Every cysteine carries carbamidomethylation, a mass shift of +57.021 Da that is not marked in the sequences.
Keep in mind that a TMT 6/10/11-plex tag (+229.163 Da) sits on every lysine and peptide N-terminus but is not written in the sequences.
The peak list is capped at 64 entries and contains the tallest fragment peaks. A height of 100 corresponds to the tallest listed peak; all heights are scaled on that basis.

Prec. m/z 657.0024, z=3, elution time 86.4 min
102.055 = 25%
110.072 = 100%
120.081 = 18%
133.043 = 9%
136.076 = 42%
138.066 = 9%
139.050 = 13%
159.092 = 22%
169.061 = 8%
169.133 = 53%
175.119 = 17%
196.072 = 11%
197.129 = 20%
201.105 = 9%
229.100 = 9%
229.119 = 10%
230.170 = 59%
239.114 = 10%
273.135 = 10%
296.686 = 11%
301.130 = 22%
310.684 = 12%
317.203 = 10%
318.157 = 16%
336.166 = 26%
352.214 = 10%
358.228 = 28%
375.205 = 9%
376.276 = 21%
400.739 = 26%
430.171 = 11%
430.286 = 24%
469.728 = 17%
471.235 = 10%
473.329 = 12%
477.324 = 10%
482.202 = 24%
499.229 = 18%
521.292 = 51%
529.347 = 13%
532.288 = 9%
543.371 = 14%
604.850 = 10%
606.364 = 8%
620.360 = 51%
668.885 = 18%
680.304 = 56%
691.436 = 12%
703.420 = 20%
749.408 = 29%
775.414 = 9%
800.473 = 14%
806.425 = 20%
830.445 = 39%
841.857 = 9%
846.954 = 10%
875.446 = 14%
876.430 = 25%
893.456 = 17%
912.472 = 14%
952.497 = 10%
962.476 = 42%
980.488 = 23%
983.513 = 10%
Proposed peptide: QYVEGSSIPVPTHYY (confidence 99%)
Mods: only the fixed ones | Mass error: +1.1 ppm | Protein: Autotaxin (ENPP2, A0A8C0YTW1)
Assigned peaks: 102.055 -> immonium E, 110.072 -> immonium H, 136.076 -> immonium Y, 230.170 -> cleaved tag, 318.157 -> int PTH-H2O, 336.166 -> int PTH, 358.228 -> b1, 482.202 -> y3, 499.229 -> int PTHY, 521.292 -> b2, 532.288 -> int PVPTH, 620.360 -> b3, 680.304 -> y5, 749.408 -> b4, 806.425 -> b5, 875.446 -> b6-H2O, 876.430 -> y7, 893.456 -> b6, 952.497 -> a7, 962.476 -> b7-H2O, 980.488 -> b7

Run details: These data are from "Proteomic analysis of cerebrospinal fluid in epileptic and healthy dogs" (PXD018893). The biological source of the sample is Canis lupus familiaris. Digested with trypsin. Note that the instrument was Q Exactive Plus.